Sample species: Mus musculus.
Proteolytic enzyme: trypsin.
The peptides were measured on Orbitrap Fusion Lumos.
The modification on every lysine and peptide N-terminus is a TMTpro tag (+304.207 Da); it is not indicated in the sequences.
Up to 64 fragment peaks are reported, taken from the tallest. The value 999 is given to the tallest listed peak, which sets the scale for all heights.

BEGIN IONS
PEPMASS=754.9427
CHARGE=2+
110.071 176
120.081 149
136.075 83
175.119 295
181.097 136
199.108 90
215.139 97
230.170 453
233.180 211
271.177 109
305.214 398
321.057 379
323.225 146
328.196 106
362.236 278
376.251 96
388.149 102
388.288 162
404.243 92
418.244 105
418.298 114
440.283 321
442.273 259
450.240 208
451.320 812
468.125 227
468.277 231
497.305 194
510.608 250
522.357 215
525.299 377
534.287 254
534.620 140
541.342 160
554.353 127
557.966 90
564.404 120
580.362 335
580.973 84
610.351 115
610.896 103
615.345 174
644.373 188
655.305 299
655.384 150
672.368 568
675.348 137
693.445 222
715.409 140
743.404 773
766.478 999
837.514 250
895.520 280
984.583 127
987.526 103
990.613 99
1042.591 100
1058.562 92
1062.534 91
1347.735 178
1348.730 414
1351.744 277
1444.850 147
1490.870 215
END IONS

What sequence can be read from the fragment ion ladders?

Precursor neutral mass is 1507.871 Da (m/z 754.9427, charge state 2+).

Here is the y series, read from the C-terminus and starting from water plus a proton (19.018):
y1 451.320: +432.302 = K(+304.21)
y2 522.357: +71.037 = A
y4 766.478: +244.121 = maybe F + P, or L/I + M; order not shown
y5 837.514: +71.036 = A
y6 984.583: +147.069 = F
Last y -> MH+ (whole peptide): 524.30 = maybe G + Y, after taking off the terminal +304.21; order not shown

For the b series, read from the N-terminus and start from a proton (1.007):
b1 362.236: +361.229 = G with the terminal +304.21
b2 525.299: +163.063 = Y
b3 672.368: +147.069 = F
b4 743.404: +71.036 = A
b6 987.526: +244.122 = maybe F + P, or L/I + M; order not shown
b7 1058.562: +71.036 = A
Last b ion to MH+ minus water: 432.31 = K(+304.21)

Reading, N- to C-terminus: GYFA(244.122 Da)AK (unresolved stretches are given as masses).

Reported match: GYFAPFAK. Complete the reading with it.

244.122 Da is PF, whose residues add up to 244.121.
The whole peptide comes to 1507.868 Da, against 1507.871 measured.

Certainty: almost certain
Ion assignments: 120.081: immonium F, 136.075: immonium Y, 305.214: tag ion, 362.236: b1, 451.320: y1, 497.305: a2, 522.357: y2, 525.299: b2, 644.373: a3, 672.368: b3, 715.409: a4, 743.404: b4, 766.478: y4, 837.514: y5, 984.583: y6, 987.526: b6, 1058.562: b7